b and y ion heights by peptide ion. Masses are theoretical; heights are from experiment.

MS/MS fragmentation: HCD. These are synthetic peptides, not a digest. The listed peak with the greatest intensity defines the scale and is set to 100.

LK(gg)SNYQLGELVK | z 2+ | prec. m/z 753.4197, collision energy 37
147.113 = 49 <y1>
246.181 = 38 <y2>
356.229 = 23 <b2>
359.265 = 29 <y3>
424.717 = 4 <b6 2+>
443.261 = 15 <b3>
488.308 = 14 <y4>
509.769 = 2 <b8 2+>
545.329 = 61 <y5>
557.304 = 3 <b4>
658.413 = 46 <y6>
696.878 = 7 <y11 2+>
720.367 = 9 <b5>
786.472 = 18 <y7>
848.426 = 13 <b6>
949.535 = 30 <y8>
961.510 = 4 <b7>
1018.532 = 3 <b8>
1063.578 = 24 <y9>
1147.574 = 9 <b9>
1150.610 = 100 <y10>
1260.658 = 3 <b10>
1392.748 = 3 <y11>

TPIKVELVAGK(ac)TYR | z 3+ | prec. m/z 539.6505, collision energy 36
175.119 = 9 <y1>
199.108 = 5 <b2>
270.181 = 2 <b5 2+>
305.171 = 5 <y4 2+>
312.192 = 5 <b3>
333.682 = 4 <y5 2+>
338.182 = 7 <y2>
369.201 = 3 <y6 2+>
391.245 = 5 <b7 2+>
439.230 = 27 <y3>
440.287 = 5 <b4>
539.355 = 6 <b5>
609.336 = 10 <y4>
666.357 = 67 <y5>
668.398 = 15 <b6>
737.394 = 100 <y6>
781.482 = 27 <b7>
836.462 = 15 <y7>
880.550 = 5 <b8>
949.547 = 3 <y8>
1078.589 = 4 <y9>
1177.658 = 2 <y10>

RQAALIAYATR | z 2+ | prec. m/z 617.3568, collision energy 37
175.119 = 100 <y1>
276.167 = 10 <y2>
285.167 = 8 <b2>
327.208 = 11 <b6 2+>
347.204 = 7 <y3>
356.204 = 4 <b3>
362.727 = 18 <b7 2+>
427.241 = 8 <b4>
479.777 = 4 <b9 2+>
510.267 = 10 <y4>
530.301 = 4 <b10 2+>
540.325 = 40 <b5>
581.304 = 26 <y5>
653.409 = 40 <b6>
694.388 = 24 <y6>
724.446 = 85 <b7>
807.472 = 21 <y7>
878.509 = 26 <y8>
887.510 = 42 <b8>
949.547 = 60 <y9>
958.547 = 24 <b9>
1059.595 = 21 <b10>
1077.605 = 79 <y10>

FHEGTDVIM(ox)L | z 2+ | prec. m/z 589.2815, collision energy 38
132.102 = 8 <y1>
279.137 = 55 <y2>
285.135 = 91 <b2>
344.140 = 2 <b6 2+>
392.221 = 4 <y3>
393.674 = 1 <b7 2+>
414.177 = 39 <b3>
471.199 = 7 <b4>
572.246 = 7 <b5>
687.273 = 86 <b6>
786.342 = 100 <b7>
899.426 = 19 <b8>

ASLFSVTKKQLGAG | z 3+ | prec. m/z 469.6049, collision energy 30
147.076 = 5 <y2>
159.076 = 25 <b2>
204.098 = 3 <y3>
272.160 = 2 <b3>
317.182 = 5 <y4>
401.743 = 8 <y8 2+>
445.241 = 2 <y5>
451.277 = 10 <y9 2+>
481.787 = 2 <b9 2+>
494.793 = 46 <y10 2+>
568.327 = 100 <y11 2+>
573.336 = 14 <y6>
624.869 = 58 <y12 2+>
668.385 = 50 <y13 2+>
701.430 = 10 <y7>
802.478 = 26 <y8>
901.547 = 9 <y9>
988.579 = 17 <y10>
1135.647 = 3 <y11>

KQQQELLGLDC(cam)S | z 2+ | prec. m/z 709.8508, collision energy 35
106.050 = 5 <y1>
257.161 = 8 <b2>
266.081 = 100 <y2>
378.206 = 4 <b6 2+>
381.107 = 27 <y3>
385.219 = 11 <b3>
463.259 = 4 <b8 2+>
494.192 = 3 <y4>
513.278 = 6 <b4>
551.213 = 7 <y5>
577.314 = 2 <b10 2+>
642.321 = 21 <b5>
664.297 = 9 <y6>
755.405 = 38 <b6>
777.381 = 2 <y7>
868.489 = 33 <b7>
925.510 = 29 <b8>
1038.594 = 13 <b9>
1153.621 = 15 <b10>